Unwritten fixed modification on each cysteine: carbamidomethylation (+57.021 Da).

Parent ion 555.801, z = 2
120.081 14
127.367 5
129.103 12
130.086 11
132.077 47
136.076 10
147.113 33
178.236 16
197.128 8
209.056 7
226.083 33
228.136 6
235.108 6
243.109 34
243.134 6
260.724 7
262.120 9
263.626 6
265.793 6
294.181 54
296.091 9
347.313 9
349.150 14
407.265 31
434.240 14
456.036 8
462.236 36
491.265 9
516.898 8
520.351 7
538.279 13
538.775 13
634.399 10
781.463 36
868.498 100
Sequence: NQSFNIIFK
Match confidence: firm, 99%
Competing matches: n/a
Modified residues: none; Molecular formula: C52H79N13O14; Calculated monoisotopic mass: 1109.5869 Da; Matched intensity: 69%; Bond coverage: 7 of 8; Protein: Uncharacterized protein LOC113504100 isoform X1 (LOC113504100, A0A7E5WPC8); Taxon: Trichoplusia ni
What each peak is:
mz,ion
147.113,y1 +K
294.181,y2 +F
407.265,y3 +I
520.351,y4 +I
634.399,y5 +N
781.463,y6 +F
868.498,y7 +S
243.109,b2 +NQ
129.103,y1-H2O
130.086,y1-NH3
226.083,b2-NH3
228.136,int. NI
235.108,int. SF
262.120,int. FN
349.150,int. SFN
462.236,int. SFNI
120.081,immonium F

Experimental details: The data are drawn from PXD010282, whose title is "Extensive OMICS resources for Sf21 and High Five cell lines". Organisms in this study: Spodoptera frugiperda and Trichoplusia ni. Sample details: strain: High Five; material: cells; extract: tryptic peptides, high pH reversed-phase prefractionated; method: MaxQuant Andromeda peak list, HCD FTMS. The sample was digested using trypsin. Multiply charged fragments may be listed at their singly charged m/z, since the data were charge-deconvoluted.